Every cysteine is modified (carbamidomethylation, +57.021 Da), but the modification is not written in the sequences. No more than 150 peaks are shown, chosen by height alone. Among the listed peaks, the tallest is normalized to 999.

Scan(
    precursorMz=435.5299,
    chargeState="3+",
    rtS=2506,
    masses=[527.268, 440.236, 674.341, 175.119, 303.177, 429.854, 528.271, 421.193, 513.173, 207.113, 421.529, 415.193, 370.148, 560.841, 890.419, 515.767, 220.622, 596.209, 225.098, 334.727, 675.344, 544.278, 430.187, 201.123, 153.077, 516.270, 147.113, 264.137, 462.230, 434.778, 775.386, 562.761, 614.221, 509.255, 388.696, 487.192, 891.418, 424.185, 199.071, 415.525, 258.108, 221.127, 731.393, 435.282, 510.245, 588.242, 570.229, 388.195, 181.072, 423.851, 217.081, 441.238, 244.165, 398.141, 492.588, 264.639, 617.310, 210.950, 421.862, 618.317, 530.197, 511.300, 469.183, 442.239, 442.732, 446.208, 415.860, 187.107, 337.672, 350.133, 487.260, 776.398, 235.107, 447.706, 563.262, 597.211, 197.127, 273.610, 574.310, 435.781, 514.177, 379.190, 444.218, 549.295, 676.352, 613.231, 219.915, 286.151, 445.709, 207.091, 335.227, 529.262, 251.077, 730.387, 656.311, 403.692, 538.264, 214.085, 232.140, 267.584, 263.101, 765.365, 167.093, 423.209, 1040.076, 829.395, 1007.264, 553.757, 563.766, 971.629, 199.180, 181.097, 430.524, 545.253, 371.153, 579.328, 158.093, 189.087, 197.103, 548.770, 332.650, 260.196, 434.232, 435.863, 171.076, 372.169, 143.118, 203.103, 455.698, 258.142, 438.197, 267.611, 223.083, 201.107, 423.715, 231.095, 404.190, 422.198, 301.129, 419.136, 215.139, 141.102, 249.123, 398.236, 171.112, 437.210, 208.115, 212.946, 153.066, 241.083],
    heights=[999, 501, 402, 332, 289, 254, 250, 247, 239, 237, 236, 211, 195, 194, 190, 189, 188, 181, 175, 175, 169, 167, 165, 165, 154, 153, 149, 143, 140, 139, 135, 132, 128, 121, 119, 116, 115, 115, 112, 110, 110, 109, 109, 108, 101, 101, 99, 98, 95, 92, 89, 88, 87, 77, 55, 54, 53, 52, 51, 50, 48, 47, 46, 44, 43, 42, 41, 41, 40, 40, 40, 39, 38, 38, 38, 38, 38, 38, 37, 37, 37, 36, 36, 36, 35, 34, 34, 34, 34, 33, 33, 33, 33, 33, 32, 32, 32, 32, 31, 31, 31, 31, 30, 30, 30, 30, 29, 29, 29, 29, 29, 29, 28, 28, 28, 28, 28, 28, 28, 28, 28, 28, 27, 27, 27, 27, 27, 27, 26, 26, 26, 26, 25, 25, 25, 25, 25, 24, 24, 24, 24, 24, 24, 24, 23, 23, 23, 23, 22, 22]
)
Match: [Carbamyl]-HSFDTFSHQR
Confidence: 99%
Molecular formula: C56H77N19O18
Theoretical neutral mass: 1303.5694 Da
Error: -1.2 ppm
Explained intensity: 47%
From protein: Aldehyde dehydrogenase family 3 member A2 (ALDH3A2, P51648)
Residues: 414-423
Observed mass: 1303.568 Da
Annotation: a1 at 153.077, y1-NH3 at 158.093, y1 at 175.119, b1 at 181.072, internal DT-CO at 189.087, internal SH-CO at 197.103, internal DT-H2O at 199.071, internal SF-CO at 207.113, internal SF-CO M+1 at 208.115, internal DT at 217.081, y3++ at 220.622, internal TF-CO at 221.127, internal SH at 225.098, internal SF at 235.107, internal TF at 249.123, internal FD at 263.101, y4++ at 264.137, y4++ M+1 at 264.639, y2-NH3 at 286.151, y2 at 303.177, y5++ at 337.672, internal SFD at 350.133, internal FSH at 372.169, y6-H2O++ at 379.190, y6++ at 388.195, y3-NH3 at 423.209, precursor-NH3+++ at 429.854, precursor-NH3+++ M+1 at 430.187, precursor-NH3+++ M+2 at 430.524, y3 at 440.236, y3 M+1 at 441.238, y3 M+2 at 442.239, y7++ at 445.709, y4-H2O at 509.255, y4-NH3 at 510.245, y4 at 527.268, y4 M+1 at 528.271, b4 at 530.197, y9-H2O++ at 553.757, y9++ at 562.761, y9++ M+1 at 563.262, y9++ M+2 at 563.766, b5-H2O at 613.231, y5 at 674.341, y5 M+1 at 675.344, y5 M+2 at 676.352, y6 at 775.386

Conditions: The biological source of the sample is Homo sapiens. Conditions of this sample: strain: NB4; material: cells; medium: RPMI-1640; method: label-free nanoLC-MS/MS, Q Exactive, Top10 HCD. The enzyme used for digestion was trypsin. Note that fragmentation was by HCD.